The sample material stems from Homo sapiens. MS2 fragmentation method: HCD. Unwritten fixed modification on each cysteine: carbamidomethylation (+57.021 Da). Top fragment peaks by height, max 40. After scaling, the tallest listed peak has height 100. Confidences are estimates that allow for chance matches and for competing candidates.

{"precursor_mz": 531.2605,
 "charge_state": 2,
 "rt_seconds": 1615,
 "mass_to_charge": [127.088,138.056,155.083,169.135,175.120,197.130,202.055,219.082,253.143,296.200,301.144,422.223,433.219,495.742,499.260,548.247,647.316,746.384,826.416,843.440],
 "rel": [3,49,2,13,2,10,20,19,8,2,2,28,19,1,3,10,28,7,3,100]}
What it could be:
1. AM(+15.99)PVVDSGNR, 0.99
Calculated mass: 1060.4971 Da
Error: +8.8 ppm
Backbone bonds with an ion: 7 of 9
Residues whose order the peaks leave open: S7-N9
Fragment ions: 155.08 = b2-CH4SO, 169.14 = PV-CO internal, 175.12 = y1, 197.13 = PV internal, 219.08 = b2, 296.20 = PVV internal, 422.22 = y8(2+), 433.22 = y4, 495.74 = y9(2+), 499.26 = precursor-CH4SO(2+), 548.25 = y5, 647.32 = y6, 746.38 = y7, 826.42 = y8-NH3, 843.44 = y8